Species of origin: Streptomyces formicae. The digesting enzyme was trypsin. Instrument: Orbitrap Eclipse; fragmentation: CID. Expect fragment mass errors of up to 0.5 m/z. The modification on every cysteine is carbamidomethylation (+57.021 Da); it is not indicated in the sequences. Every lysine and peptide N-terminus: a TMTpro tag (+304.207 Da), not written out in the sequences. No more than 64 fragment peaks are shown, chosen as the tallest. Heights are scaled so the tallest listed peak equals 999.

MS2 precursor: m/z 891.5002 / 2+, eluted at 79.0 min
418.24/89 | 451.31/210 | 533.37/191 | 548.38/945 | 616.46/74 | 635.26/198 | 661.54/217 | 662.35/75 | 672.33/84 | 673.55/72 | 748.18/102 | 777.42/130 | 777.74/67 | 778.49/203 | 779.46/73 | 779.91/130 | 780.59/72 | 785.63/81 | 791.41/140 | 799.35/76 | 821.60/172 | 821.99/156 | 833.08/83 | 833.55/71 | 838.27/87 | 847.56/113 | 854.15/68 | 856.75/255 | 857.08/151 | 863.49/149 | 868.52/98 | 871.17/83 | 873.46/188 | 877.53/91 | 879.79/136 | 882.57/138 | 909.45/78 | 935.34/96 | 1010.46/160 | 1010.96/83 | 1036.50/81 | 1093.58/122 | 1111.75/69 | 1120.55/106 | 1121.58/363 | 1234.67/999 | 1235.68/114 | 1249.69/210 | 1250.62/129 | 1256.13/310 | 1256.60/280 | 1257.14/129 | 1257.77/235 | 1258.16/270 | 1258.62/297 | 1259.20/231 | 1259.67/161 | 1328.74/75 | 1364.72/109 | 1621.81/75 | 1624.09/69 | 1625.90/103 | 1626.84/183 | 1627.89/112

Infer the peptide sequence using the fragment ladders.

For the precursor at m/z 891.5002 in charge state 2+, the neutral mass is 1780.986 Da.

Series: y; read from: C-terminus; start: water plus a proton (19.018):
y1 451.31: +432.29 = K(+304.21)
y2 548.38: +97.07 = P
y3 661.54: +113.16 = L/I
y4 847.56: +186.02 = W
y(n) 1120.55: +272.99 = a gap, perhaps C(+57.02) + L/I, or S + W
y(n) 1249.69: +129.14 = E
y(n) 1364.72: +115.03 = D
Step from the final y ion to the whole peptide (MH+): 417.27 = L/I with the terminal +304.21

Take a proton (1.007) as the start and read the b series from the N-terminus:
b1 418.24: +417.23 = L/I with the terminal +304.21
b2 533.37: +115.13 = D
b3 662.35: +128.98 = E
b4 791.41: +129.06 = E
b6 935.34: +143.93 = a gap, perhaps G + S
b7 1121.58: +186.24 = W
b8 1234.67: +113.09 = L/I
What is left from the last b ion to MH+ less water: 529.31 = a gap, perhaps K(+304.21) + P

These steps get as far as LDEE<143.93>WLPK, leaving the gaps open. L is written for L/I.

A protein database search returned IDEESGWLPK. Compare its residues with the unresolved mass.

SG accounts for the 143.93 gap (calc. 144.053).
Total: 1780.986 Da calculated, 1780.986 Da from the precursor.

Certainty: confident, 99%
Annotation:
ion	m/z
y1	451.31
y2	548.38
y3	661.54
y4	847.56
y7	1120.55
y8	1249.69
y9	1364.72
b1	418.24
b2	533.37
b3	662.35
b4	791.41
b6	935.34
b7	1121.58
b8	1234.67
y8-H2O²⁺	616.46
a7	1093.58
parent-H2O²⁺	882.57
b8+i	1235.68
y8+i	1250.62